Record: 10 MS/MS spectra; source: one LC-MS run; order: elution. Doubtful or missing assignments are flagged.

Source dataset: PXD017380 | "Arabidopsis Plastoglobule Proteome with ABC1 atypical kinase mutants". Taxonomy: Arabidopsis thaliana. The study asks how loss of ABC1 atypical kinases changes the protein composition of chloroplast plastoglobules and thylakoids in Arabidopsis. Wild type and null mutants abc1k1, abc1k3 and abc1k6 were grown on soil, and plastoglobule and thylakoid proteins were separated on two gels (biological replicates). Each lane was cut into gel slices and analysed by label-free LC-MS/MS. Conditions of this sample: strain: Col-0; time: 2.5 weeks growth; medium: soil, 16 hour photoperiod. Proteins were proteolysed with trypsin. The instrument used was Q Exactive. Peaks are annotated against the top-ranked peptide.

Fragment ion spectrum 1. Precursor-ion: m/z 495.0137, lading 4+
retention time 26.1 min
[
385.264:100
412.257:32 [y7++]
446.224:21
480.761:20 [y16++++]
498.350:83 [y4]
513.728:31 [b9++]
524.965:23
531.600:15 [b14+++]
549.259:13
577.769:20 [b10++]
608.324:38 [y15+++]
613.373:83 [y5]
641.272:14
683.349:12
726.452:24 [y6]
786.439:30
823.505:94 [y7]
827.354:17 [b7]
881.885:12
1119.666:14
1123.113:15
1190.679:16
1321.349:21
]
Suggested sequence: GPDH(+57.02)PHEAQKPLDLPIR
Probability: 0.30
Also possible: GPDHPH(+57.02)EAQKPLDLPIR (0.30); GPDHPHEAQK(+57.02)PLDLPIR (0.05); GPDHPHE(+57.02)AQKPLDLPIR (0.05); another sequence or form (0.30)
Same sequence; the site is what is uncertain.

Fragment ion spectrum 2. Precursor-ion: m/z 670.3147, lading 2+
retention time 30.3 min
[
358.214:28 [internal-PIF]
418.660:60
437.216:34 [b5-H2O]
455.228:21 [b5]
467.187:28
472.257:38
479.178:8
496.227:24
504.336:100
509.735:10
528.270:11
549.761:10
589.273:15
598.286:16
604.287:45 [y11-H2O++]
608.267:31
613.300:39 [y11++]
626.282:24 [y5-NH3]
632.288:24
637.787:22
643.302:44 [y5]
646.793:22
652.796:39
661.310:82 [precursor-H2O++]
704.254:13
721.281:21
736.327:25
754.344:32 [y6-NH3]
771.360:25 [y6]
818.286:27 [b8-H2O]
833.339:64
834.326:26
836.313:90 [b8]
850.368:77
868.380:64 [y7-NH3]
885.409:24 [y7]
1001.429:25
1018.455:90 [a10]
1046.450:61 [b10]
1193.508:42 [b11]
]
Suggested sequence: NPGSVNQDPIFK + an aluminium ion in place of three protons (+23.958 Da) (site open)
Probability: 0.90

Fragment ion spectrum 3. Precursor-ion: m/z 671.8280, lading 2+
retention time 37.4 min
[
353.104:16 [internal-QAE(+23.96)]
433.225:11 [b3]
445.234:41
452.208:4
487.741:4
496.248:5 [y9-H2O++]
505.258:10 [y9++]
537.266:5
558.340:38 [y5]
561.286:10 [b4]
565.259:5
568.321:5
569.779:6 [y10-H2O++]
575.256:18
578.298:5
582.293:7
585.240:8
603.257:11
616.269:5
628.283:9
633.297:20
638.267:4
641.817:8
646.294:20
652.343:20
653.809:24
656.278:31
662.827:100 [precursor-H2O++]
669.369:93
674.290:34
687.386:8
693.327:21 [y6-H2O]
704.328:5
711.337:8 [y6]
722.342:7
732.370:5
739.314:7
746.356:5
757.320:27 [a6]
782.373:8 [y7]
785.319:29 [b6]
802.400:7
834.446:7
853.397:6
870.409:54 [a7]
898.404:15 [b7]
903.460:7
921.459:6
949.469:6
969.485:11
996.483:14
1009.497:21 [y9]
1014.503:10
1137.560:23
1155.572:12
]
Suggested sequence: WFVQAELVNGR with an aluminium ion in place of three protons (+23.958 Da); the site is not settled
Probability: 0.90

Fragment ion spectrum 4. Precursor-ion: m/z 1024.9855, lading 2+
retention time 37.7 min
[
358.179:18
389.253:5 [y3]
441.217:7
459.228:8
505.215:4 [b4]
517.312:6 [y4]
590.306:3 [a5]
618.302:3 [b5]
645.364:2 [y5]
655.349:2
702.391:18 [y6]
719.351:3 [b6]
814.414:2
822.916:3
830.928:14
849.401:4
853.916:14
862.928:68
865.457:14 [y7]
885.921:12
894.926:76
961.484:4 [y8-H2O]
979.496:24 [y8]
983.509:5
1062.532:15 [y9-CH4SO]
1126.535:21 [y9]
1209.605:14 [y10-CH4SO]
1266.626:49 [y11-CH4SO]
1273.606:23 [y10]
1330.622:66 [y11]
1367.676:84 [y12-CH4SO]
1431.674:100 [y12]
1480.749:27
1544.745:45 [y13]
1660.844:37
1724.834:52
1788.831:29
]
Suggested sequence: M(+31.99)LPMITGFM(+15.99)NYGQQTLR
Probability: 0.45
Also possible: MLPM(+31.99)ITGFM(+15.99)NYGQQTLR (0.40); another sequence or form (0.15)
Same sequence; the site is what is uncertain.

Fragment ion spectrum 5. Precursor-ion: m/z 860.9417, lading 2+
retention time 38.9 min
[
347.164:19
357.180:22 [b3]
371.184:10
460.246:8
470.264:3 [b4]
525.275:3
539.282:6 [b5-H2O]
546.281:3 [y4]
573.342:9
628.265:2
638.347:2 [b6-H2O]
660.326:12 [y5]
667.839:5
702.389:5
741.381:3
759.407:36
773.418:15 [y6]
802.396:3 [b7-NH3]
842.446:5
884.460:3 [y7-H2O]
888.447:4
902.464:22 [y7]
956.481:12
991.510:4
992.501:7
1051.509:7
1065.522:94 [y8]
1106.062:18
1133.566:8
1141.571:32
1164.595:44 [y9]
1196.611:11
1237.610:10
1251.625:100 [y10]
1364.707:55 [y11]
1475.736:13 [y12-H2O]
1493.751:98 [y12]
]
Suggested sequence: VQELSVYEINE(+14.02)LDR
Probability: 0.50
Also possible: VQELSVYEINELD(+14.02)R (0.30); another sequence or form (0.20)
Same sequence; the site is what is uncertain.

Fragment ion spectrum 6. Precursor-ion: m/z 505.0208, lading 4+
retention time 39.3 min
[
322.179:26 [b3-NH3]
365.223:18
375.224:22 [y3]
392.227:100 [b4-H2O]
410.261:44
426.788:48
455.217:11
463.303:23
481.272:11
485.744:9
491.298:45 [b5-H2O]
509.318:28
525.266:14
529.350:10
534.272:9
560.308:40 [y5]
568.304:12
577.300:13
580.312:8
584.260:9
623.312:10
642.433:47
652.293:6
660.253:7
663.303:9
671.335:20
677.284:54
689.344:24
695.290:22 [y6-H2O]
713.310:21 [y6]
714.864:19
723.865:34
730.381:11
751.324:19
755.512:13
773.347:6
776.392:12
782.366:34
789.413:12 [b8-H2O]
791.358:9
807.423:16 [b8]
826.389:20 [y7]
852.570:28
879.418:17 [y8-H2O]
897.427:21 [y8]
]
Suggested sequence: QPIAVPSNVTIALEGQDLK with an aluminium ion in place of three protons (+23.958 Da) (unlocalised)
Probability: 0.40
Also possible: another sequence or form (0.60)

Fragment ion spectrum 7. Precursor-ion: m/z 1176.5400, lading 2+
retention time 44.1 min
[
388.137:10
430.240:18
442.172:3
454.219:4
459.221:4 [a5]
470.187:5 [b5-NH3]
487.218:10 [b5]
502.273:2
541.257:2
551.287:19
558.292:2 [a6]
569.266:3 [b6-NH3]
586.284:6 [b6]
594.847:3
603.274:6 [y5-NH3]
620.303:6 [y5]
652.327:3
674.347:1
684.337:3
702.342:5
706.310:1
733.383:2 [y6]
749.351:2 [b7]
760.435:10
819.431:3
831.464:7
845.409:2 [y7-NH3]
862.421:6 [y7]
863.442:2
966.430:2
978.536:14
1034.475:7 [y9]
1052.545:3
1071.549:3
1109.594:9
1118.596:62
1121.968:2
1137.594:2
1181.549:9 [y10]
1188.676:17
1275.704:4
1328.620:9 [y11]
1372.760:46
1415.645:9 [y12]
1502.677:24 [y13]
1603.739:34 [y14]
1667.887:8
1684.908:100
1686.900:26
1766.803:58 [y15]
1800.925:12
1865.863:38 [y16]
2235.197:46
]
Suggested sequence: SGDQVVYTSSFFGDELW(+3.99)PADK
Probability: 0.85
Also possible: another sequence or form (0.15)
Elemental formula: C106H150N24O37

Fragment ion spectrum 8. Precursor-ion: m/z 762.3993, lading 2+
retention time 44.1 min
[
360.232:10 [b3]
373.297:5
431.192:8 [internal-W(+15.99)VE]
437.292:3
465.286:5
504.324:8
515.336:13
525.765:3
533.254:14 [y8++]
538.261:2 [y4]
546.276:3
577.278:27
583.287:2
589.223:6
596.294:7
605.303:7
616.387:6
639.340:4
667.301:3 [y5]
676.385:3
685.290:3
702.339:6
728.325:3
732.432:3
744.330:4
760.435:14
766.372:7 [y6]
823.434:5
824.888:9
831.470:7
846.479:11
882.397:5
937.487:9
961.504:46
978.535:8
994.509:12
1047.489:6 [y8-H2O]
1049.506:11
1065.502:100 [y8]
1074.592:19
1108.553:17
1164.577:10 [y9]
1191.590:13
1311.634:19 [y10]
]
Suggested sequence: VLFVPW(+15.99)VETDFR
Probability: 0.55
Also possible: VLFVP(+15.99)WVETDFR (0.15); another sequence or form (0.30)
Same sequence; the site is what is uncertain.

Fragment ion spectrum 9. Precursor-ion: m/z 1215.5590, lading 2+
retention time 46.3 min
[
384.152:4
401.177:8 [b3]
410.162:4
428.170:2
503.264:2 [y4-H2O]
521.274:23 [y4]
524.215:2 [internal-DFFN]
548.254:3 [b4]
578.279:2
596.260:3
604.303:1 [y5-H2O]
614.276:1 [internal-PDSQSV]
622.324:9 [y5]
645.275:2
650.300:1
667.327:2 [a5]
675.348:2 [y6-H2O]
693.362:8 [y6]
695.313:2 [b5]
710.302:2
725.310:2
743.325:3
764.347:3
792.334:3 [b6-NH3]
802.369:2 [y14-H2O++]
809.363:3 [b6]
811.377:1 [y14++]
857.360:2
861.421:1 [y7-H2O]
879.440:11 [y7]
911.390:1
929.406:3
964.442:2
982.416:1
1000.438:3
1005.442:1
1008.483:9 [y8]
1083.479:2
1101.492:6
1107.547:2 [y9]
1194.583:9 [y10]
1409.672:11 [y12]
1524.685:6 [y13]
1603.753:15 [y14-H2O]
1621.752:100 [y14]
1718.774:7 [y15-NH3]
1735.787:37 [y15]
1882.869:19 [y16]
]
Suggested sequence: WVDFFNPDSQSVEWATPW(+3.99)SK
Probability: 0.85
Also possible: another sequence or form (0.15)
Elemental formula: C114H152N26O34

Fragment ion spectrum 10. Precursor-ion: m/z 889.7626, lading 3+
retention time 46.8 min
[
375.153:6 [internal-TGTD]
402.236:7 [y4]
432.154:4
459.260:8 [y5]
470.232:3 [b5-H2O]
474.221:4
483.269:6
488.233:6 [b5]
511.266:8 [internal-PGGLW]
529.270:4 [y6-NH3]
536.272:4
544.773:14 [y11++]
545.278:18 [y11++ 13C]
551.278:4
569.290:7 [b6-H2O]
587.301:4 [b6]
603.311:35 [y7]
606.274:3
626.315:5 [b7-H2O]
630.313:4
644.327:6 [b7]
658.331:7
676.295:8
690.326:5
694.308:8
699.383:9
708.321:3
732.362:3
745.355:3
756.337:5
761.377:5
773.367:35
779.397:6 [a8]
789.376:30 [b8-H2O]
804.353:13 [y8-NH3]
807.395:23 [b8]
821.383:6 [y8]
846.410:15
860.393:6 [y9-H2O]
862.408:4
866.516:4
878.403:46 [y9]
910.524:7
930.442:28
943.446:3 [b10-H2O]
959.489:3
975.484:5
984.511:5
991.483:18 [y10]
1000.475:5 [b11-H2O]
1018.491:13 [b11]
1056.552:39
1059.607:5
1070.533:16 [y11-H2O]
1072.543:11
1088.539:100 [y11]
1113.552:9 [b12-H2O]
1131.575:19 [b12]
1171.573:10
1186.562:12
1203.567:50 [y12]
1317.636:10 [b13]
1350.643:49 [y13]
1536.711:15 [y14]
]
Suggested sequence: LTGTDVGYPGGLWFDPLGW(+31.99)GSGSPAK
Probability: 0.90
Elemental formula: C123H175N29O38